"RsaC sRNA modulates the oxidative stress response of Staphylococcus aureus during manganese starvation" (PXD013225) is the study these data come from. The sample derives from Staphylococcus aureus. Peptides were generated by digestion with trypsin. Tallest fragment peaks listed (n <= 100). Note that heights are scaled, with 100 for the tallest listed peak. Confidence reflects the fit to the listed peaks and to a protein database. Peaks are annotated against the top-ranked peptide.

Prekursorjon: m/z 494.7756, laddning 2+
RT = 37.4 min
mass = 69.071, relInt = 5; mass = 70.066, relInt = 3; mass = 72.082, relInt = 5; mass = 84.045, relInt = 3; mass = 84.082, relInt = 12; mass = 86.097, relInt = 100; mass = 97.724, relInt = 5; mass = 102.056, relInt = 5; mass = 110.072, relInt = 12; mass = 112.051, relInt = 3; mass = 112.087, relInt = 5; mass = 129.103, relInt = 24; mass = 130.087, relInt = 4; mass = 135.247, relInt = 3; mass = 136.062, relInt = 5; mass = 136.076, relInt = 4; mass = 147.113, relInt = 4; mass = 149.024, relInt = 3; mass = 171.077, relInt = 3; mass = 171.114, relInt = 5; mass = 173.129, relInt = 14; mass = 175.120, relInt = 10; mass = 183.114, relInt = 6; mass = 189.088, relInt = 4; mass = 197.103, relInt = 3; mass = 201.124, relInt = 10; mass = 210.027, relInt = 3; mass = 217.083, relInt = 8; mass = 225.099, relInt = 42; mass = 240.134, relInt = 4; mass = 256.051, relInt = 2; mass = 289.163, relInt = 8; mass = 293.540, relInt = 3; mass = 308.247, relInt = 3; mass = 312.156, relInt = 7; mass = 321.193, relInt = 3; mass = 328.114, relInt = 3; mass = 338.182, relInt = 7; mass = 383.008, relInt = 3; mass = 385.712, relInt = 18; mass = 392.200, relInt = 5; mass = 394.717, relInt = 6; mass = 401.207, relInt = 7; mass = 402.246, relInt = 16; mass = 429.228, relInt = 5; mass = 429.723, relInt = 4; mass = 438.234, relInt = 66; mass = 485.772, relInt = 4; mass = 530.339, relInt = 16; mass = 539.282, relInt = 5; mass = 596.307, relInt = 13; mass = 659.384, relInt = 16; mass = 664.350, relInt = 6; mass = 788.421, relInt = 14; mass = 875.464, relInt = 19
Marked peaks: 84.05 immonium E-H2O, 84.08 immonium K-NH3, 86.10 immonium L/I, 102.06 immonium E, 112.09 immonium R-NH3, 173.13 a2, 175.12 y1, 183.11 b2-H2O, 189.09 internal-SE-CO, 201.12 b2, 217.08 internal-SE, 289.16 y2, 312.16 b3-H2O, 321.19 y5-H2O++, 385.71 y6-H2O++, 394.72 y6++, 402.25 y3, 429.23 y7-H2O++, 429.72 y7-NH3++, 438.23 y7++, 485.77 precursor-H2O++, 530.34 y4, 659.38 y5, 788.42 y6, 875.46 y7
Best match: ISEEKLNR (99%)
Modified residues: none | Elemental formula: C41H73N13O15 | Calculated monoisotopic mass: 987.5349 Da | Error: +1.8 ppm | Bonds covered: 7 of 7 | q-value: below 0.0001 | Residues whose order the peaks leave open: none